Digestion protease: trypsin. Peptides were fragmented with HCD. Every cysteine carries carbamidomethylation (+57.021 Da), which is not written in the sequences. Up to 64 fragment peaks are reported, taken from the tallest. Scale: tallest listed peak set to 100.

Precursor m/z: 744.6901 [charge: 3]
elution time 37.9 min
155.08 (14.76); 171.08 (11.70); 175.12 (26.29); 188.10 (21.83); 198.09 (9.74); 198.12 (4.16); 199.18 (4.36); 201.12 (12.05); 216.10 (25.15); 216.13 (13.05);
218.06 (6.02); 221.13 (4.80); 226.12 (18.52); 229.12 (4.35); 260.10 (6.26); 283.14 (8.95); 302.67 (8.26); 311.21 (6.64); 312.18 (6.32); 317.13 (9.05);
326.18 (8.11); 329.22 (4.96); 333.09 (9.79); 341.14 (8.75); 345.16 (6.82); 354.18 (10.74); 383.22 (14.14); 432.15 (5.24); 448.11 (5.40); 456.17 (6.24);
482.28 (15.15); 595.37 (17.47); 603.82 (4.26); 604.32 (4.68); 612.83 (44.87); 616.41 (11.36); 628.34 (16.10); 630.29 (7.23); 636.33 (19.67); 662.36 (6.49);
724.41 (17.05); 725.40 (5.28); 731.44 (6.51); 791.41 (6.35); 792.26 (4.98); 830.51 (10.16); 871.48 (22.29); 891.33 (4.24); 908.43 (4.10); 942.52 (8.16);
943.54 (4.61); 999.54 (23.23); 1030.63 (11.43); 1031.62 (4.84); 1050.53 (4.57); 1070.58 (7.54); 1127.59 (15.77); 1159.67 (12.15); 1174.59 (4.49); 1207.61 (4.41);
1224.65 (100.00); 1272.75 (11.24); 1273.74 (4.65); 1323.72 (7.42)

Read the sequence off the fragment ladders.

Converting the precursor at m/z 744.6901 (3+) to neutral mass gives 2231.048 Da.

y ladder (C-terminus first), start = water + proton (19.018):
y1 175.12: +156.10 = R
y2 312.18: +137.06 = H
y3 383.22: +71.04 = A
y4 482.28: +99.06 = V
y5 595.37: +113.09 = L/I
y6 724.41: +129.04 = E
y7 871.48: +147.07 = F
y8 942.52: +71.04 = A
y9 999.54: +57.02 = G
y10 1070.58: +71.04 = A
y11 1127.59: +57.01 = G
y12 1224.65: +97.06 = P
y13 1323.72: +99.07 = V
Going from the last y ion to the whole peptide (MH+): 908.34 = a gap, not read here

The steps fix [908.34 Da]VPGAGAFELVAHR, where a mass stands for residues that they leave open. Mass does not tell L from I, so L stands for either.

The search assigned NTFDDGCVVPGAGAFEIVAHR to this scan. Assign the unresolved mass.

The gap of 908.34 is NTFDDGC[Carbamidomethyl]V, calculated 908.333.
Whole peptide: calculated 2231.043 Da, measured 2231.048.

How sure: near certain
Marked peaks:
175.12	y1
312.18	y2
383.22	y3
482.28	y4
595.37	y5
724.41	y6
871.48	y7
942.52	y8
999.54	y9
1070.58	y10
1127.59	y11
1224.65	y12
612.83	y12++
1323.72	y13
662.36	y13++
216.10	b2
1207.61	y12-NH3
603.82	y12-H2O++
198.09	b2-H2O
345.16	b3-H2O
792.26	b7-H2O
891.33	b8-H2O
188.10	a2
155.08	int(PG)
218.06	int(GC)
226.12	int(PGA)
260.10	int(CV)
283.14	int(PGAG)
317.13	int(GCV)
333.09	int(DGC)
354.18	int(PGAGA)
432.15	int(DGCV)
448.11	int(DDGC)
604.32	y12-H2O++ 13C